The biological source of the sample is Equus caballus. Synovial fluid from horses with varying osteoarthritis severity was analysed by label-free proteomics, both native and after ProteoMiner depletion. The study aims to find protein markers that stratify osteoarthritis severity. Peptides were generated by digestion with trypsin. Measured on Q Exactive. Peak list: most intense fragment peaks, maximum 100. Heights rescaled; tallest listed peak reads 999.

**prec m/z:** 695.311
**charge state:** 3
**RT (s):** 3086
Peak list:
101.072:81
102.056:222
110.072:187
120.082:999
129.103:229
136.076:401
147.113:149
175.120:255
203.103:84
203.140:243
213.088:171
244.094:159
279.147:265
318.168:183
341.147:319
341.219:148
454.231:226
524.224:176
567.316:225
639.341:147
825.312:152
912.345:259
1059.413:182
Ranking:
#1 LPDQLPMTEFSEGDN[-17.0265]HDR - unlikely
What each peak is:
- 175.12: y(1) +R
- 524.22: y(4) +N[-17.0265]HD
- 825.31: y(7) +EGD
- 912.35: y(8) +S
- 1059.41: y(9) +F
- 454.23: b(4)
- 567.32: b(5) +L
- 213.09: PD internal
- 244.09: DQ internal
- 341.15: PDQ internal
- 101.07: immonium Q
- 102.06: immonium E
- 110.07: immonium H
- 120.08: immonium F